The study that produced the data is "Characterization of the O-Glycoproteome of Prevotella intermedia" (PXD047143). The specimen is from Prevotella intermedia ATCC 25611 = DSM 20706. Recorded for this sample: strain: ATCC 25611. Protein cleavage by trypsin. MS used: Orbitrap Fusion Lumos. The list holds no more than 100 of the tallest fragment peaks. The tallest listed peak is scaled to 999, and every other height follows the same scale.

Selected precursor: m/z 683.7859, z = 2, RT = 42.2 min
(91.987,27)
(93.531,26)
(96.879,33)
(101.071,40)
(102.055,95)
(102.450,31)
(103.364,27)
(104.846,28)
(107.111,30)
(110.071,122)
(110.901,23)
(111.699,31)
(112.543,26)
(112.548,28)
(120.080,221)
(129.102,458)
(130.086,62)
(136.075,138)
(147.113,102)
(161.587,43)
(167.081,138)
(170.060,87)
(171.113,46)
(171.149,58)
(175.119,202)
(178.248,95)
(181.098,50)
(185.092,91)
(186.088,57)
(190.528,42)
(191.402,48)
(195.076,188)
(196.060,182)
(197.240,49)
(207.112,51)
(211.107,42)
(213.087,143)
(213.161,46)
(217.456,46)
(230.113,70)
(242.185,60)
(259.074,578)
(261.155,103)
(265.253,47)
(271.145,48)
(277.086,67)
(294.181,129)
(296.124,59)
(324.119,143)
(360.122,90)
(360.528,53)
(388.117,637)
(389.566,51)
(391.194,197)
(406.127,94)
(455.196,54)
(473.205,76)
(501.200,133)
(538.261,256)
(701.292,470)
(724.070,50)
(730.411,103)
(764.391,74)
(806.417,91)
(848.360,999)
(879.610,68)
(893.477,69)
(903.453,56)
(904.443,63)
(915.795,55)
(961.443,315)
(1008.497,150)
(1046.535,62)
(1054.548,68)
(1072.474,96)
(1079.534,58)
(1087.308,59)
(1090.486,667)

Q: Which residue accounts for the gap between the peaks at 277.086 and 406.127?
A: Peak-to-peak difference 129.041; matches glutamate (E), residue mass 129.043.

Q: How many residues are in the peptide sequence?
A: It contains 10 residues.

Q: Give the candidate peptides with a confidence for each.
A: EM[+15.9949]ELFM[+31.9898]FSER
ID confidence: probable

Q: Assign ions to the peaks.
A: a1 at 102.055, immonium F at 120.080, y1 at 175.119, b2-64 at 213.087, b2-18 at 259.074, b2 at 277.086, b3-18 at 388.117, y3 at 391.194, b3 at 406.127, b4-18 at 501.200, y4 at 538.261, y5 at 701.292, y6 at 848.360, y7 at 961.443, y8-18 at 1072.474, y8 at 1090.486

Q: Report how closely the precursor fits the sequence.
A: m/z (calc) = 683.7863; error = -0.6 ppm.

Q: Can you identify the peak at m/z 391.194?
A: The peak at m/z 391.194 comes from y3, that is, the last 3 residues (SER), charge 1+.

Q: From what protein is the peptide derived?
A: Threonine--tRNA ligase (thrS, A0A0S3UHV0), residues 251 to 260.

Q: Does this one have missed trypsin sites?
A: Count: 0.